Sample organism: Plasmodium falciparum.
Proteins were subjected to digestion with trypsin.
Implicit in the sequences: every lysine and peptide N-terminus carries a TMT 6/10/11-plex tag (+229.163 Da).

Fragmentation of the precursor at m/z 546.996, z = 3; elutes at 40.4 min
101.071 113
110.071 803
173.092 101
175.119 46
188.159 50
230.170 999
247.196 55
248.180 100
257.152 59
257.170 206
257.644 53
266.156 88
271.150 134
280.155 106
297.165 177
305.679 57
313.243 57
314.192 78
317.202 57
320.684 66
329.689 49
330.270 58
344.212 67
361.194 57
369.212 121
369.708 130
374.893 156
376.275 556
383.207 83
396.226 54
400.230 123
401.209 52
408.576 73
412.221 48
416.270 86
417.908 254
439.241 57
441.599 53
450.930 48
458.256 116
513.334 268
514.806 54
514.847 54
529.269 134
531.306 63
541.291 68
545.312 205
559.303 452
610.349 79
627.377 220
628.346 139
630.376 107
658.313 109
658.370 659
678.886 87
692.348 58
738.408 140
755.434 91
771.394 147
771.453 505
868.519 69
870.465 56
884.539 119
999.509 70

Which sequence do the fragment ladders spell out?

The 3+ precursor at m/z 546.996 corresponds to a neutral mass of 1637.966 Da.

Start at 19.018 (water plus a proton) and follow the y series from the C-terminus:
y1 376.275: +357.257 = K(+229.16)
y2 513.334: +137.059 = H
y3 627.377: +114.043 = N
y4 755.434: +128.057 = Q
y5 868.519: +113.085 = L/I
Between the last y ion and the whole peptide (MH+): 770.45 = a gap (residues unknown)

b series, reading in from the N-terminus, initial value a proton (1.007):
b1 344.212: +343.205 = N with the terminal +229.16
b2 458.256: +114.044 = N
b3 559.303: +101.047 = T
b4 658.370: +99.067 = V
b5 771.453: +113.083 = L/I
b6 884.539: +113.086 = L/I

Spectrum assigned to NNTVLLQNHK (calc. 1637.962 Da). The steps do not tell L from I, so the letters chosen there are not shown by the ladders.

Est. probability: 99%
Assignments: 101.071 (imm(Q)) | 110.071 (imm(H)) | 230.170 (cleaved tag) | 257.170 (y(2)^2) | 305.679 (y(3)-NH3^2) | 314.192 (y(3)^2) | 344.212 (b(1)) | 369.708 (y(4)-NH3^2) | 376.275 (y(1)) | 458.256 (b(2)) | 513.334 (y(2)) | 531.306 (a(3)) | 541.291 (b(3)-H2O) | 559.303 (b(3)) | 610.349 (y(3)-NH3) | 627.377 (y(3)) | 630.376 (a(4)) | 658.370 (b(4)) | 738.408 (y(4)-NH3) | 755.434 (y(4)) | 771.453 (b(5)) | 868.519 (y(5)) | 884.539 (b(6))